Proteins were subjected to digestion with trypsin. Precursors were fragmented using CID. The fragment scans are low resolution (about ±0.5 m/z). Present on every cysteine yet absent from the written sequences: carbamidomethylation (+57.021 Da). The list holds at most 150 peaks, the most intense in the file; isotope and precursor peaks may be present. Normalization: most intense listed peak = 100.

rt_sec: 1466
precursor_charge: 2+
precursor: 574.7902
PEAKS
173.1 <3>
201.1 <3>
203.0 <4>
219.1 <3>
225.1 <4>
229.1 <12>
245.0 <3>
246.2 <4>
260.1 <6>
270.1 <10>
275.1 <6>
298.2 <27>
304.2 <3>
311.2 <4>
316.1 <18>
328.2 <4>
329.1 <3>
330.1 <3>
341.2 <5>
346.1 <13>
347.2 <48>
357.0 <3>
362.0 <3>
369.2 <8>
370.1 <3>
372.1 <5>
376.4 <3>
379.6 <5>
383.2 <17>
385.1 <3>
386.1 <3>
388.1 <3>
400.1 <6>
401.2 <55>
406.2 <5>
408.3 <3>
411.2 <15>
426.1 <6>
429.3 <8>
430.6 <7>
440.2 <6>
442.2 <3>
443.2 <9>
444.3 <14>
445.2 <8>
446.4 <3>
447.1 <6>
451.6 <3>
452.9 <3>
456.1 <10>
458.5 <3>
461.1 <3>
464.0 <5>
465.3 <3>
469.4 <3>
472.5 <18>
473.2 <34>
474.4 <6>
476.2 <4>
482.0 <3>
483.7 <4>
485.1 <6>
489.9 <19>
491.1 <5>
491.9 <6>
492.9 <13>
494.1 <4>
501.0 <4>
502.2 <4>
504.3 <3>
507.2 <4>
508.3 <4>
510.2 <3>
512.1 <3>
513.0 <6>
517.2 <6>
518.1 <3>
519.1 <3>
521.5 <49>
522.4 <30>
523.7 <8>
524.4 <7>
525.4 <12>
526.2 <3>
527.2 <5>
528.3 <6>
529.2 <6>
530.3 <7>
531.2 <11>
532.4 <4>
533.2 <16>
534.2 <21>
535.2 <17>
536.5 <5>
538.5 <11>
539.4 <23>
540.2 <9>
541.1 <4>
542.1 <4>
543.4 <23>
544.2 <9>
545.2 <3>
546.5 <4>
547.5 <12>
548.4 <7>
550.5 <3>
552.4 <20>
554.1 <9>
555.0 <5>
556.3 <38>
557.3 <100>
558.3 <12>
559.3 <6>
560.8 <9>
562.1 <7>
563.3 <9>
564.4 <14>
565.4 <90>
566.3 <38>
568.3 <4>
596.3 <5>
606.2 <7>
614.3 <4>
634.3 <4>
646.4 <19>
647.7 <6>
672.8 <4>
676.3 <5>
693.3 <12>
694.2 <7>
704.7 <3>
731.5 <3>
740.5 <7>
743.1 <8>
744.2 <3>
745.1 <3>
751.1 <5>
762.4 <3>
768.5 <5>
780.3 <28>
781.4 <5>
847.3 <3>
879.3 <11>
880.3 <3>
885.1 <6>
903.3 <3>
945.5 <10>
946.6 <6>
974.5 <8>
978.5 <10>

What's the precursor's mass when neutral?
A neutral mass of 1147.566 Da follows from (m/z − 1.00728) × 2.

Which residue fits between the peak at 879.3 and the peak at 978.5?
They sit 99.2 apart, and that matches valine (V) (residue mass 99.1).

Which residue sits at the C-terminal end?
It is arginine (R).

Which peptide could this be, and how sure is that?
AVVVSSAECAR
Est. probability: 99%

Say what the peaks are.
p-18^2 565.4, y6^2 347.2, y7 780.3, b6 543.4, y10^2 539.4, y9^2 489.9, b6-18 525.4, y2-17 229.1, y6 693.3, y8 879.3, b3 270.1, y9 978.5, b6 13C 544.2, b4 369.2, b10 974.5, y7 13C 781.4, y3 406.2, y2 246.2, y8 13C 880.3

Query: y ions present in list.
y2, y3, y6, y7, y8, y9 and y10.

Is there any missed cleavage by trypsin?
None.

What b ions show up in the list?
b3, b4, b6 and b10.